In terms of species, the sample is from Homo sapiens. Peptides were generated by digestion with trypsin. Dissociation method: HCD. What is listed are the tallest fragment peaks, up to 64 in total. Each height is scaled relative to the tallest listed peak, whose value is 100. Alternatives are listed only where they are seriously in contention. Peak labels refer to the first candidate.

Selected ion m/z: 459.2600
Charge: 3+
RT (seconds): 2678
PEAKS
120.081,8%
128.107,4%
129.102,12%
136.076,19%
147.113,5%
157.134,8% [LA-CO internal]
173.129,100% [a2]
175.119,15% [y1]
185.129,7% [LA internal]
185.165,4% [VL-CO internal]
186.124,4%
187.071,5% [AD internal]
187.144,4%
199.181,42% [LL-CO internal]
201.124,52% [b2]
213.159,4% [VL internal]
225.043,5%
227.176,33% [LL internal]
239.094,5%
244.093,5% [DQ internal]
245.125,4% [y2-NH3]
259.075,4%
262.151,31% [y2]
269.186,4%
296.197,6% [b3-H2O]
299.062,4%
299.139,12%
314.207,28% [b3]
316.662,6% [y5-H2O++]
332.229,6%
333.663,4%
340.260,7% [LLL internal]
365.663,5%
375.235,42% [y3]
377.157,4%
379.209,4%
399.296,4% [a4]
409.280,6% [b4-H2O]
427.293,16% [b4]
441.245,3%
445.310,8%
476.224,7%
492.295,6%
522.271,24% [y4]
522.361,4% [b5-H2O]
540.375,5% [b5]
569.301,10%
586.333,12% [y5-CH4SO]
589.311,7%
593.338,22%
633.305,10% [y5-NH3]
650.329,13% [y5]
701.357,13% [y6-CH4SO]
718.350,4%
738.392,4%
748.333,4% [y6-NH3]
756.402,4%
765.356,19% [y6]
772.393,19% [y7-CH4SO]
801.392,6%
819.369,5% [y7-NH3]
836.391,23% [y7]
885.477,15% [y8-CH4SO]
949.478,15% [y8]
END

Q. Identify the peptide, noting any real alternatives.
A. TVLLLADQM(ox)ISR
Confidence in the match: near certain